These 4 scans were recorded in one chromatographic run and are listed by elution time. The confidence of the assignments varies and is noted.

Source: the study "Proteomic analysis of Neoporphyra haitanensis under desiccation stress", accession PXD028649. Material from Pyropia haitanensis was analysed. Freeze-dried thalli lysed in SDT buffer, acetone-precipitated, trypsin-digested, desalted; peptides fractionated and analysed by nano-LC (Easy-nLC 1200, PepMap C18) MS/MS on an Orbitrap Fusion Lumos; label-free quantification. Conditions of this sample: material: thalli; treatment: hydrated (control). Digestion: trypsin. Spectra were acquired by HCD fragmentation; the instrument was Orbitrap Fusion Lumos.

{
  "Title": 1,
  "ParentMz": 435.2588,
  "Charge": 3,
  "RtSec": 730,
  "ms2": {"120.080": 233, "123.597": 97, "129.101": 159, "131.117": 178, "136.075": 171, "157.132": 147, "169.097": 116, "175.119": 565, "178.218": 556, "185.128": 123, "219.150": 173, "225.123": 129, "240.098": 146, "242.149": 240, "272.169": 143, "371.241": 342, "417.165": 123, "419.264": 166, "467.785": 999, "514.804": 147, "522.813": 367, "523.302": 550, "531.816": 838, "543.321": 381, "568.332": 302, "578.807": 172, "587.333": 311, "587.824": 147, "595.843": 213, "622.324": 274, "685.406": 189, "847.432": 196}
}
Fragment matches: {"y9^2+": 467.785, "y10^2+": 531.816, "y1": 175.119, "y10-17^2+": 523.302, "y11-17^2+": 587.333, "b2": 242.149, "y11^2+": 595.843, "y8^2+": 419.264, "y2": 272.169, "b2-17": 225.123, "internal PA": 169.097}
Sequences that fit:
  LQQPLRPAGAPR - strong
Mods: none
Mass error: +1.9 ppm
Intensity explained: 48%
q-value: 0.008

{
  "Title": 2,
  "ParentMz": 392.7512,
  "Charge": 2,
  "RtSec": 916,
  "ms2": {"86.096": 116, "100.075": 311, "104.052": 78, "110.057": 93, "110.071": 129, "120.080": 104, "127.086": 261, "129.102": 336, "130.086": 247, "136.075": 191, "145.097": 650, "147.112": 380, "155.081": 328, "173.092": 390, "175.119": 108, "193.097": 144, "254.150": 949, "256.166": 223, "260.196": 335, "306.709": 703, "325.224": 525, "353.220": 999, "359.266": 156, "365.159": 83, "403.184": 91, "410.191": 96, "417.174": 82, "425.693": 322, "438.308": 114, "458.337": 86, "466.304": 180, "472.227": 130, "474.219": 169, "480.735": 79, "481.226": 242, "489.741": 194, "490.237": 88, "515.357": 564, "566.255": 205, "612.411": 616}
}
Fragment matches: {"internal PGVV": 353.220, "internal PGV": 254.150, "y6^2+": 306.709, "a2": 145.097, "y6": 612.411, "y5": 515.357, "b2": 173.092, "y1": 147.112, "y1-18": 129.102, "y2": 260.196, "b2-18": 155.081, "y1-17": 130.086, "internal GVV": 256.166, "internal PGVVI": 466.304, "y3": 359.266, "imm L/I": 86.096, "y4": 458.337}
Sequences that fit:
  ATPGVVIK - very strong
Mods: none
Mass error: +3.1 ppm
Intensity explained: 65%
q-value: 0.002

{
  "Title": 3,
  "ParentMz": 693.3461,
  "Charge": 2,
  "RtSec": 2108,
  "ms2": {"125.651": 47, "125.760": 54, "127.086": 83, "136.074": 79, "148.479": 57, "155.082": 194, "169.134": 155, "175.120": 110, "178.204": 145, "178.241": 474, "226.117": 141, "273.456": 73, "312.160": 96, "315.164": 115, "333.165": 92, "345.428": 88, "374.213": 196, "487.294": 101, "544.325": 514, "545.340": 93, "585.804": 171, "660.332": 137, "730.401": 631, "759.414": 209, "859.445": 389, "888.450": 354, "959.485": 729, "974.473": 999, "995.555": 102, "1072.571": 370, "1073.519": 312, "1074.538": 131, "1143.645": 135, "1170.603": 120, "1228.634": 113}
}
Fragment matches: -
Sequences that fit: not identified

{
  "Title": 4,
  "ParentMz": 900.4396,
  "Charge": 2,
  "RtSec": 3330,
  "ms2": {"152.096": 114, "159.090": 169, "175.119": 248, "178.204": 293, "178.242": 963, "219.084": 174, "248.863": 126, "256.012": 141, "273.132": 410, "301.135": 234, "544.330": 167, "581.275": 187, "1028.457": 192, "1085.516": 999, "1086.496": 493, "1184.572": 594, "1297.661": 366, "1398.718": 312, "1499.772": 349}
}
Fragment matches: {"y10": 1085.516, "y11": 1184.572, "a2": 273.132, "y12": 1297.661, "y14": 1499.772, "y13": 1398.718, "y1": 175.119, "b2": 301.135, "y5": 581.275, "imm W": 159.090}
Sequences that fit:
  NWTTLVGSNFVGFSDR - strong
Mods: none
Mass error: +0.4 ppm
Intensity explained: 59%
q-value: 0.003